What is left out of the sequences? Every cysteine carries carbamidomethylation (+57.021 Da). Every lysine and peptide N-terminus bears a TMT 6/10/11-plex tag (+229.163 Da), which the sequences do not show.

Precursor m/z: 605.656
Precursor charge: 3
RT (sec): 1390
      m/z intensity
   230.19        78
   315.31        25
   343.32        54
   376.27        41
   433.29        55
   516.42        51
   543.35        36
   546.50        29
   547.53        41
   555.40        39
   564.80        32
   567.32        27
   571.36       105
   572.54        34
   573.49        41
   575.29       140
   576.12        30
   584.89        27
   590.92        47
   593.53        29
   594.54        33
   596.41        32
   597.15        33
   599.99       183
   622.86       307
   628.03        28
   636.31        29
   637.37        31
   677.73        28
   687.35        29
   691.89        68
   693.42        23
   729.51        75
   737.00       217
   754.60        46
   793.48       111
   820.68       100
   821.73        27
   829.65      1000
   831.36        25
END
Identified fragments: y1 at 376.27, y2 at 433.29, y7++ at 516.42, y8++ at 573.49, y9++ at 622.86, y10++ at 687.35, y11++ at 737.00, b1 at 343.32, b3 at 571.36, b10++ at 691.89, y3-NH3 at 567.32, a1 at 315.31, a3 at 543.35, prec-H2O+++ at 599.99, b3 isotope at 572.54
Leading candidate: IVEVNGVCMEGK and a sodium ion in place of a proton (+21.982 Da), position not fixed by the fragments (probable)
From protein: Na(+)/H(+) exchange regulatory cofactor NHE-RF1 (NHERF1, O14745); Protein positions: 199-210; Organism: Homo sapiens; Observed mass: 1813.946 Da

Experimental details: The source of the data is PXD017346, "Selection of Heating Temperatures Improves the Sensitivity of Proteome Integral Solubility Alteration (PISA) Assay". Biological source: Homo sapiens. Experimental condition: material: cell line lysate. Protease used: trypsin. Run on Orbitrap Fusion, fragmented with CID. MS2 resolution: low (0.5 m/z tolerance).